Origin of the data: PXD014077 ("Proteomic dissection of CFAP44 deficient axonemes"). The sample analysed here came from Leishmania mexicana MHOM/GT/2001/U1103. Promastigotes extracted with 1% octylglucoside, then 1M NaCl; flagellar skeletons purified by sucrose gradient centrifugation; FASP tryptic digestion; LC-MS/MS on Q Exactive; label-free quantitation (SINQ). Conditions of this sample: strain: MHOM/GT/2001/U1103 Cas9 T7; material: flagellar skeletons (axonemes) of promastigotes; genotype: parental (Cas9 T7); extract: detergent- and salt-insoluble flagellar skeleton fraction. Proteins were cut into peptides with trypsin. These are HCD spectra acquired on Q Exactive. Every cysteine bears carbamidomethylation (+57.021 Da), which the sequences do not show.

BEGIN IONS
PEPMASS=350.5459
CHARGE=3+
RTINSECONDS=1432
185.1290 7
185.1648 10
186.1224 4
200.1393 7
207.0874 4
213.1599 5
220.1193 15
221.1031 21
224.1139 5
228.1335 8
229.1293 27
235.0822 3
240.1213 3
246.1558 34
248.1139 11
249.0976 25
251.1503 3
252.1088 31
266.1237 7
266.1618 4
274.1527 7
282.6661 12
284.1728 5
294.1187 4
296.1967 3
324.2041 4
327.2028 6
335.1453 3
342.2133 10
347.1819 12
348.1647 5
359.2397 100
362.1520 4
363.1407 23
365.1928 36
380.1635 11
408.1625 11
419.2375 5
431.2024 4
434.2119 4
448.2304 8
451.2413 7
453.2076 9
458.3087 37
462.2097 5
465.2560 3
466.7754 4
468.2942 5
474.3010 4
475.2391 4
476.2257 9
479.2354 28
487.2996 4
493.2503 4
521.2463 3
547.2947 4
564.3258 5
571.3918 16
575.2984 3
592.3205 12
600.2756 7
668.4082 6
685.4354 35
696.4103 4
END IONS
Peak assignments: 246.1558 -> y2 +AR; 359.2397 -> y3 +I; 458.3087 -> y4 +V; 571.3918 -> y5 +L; 685.4354 -> y6 +N; 228.1335 -> b2 +VQ; 365.1928 -> b3 +H; 479.2354 -> b4 +N; 240.1213 -> b4^2; 592.3205 -> b5 +L; 229.1293 -> y2-17; 342.2133 -> y3-17; 668.4082 -> y6-17; 347.1819 -> b3-18; 348.1647 -> b3-17; 462.2097 -> b4-17; 575.2984 -> b5-17; 200.1393 -> a2; 451.2413 -> a4; 564.3258 -> a5; 185.1290 -> int(IA); 185.1648 -> int(LV-28); 213.1599 -> int(LV); 224.1139 -> int(HN-28); 252.1088 -> int(HN); 266.1237 -> int(QH); 327.2028 -> int(NLV); 493.2503 -> int(QHNL)
Interpretation: VQHNLVIAR
Confidence: confident
Modifications: none
Precursor error: +1.6 ppm
Matched intensity: 65%
Neutral mass: 1048.616 Da
Residues the ladder does not order: V1-Q2, A8-R9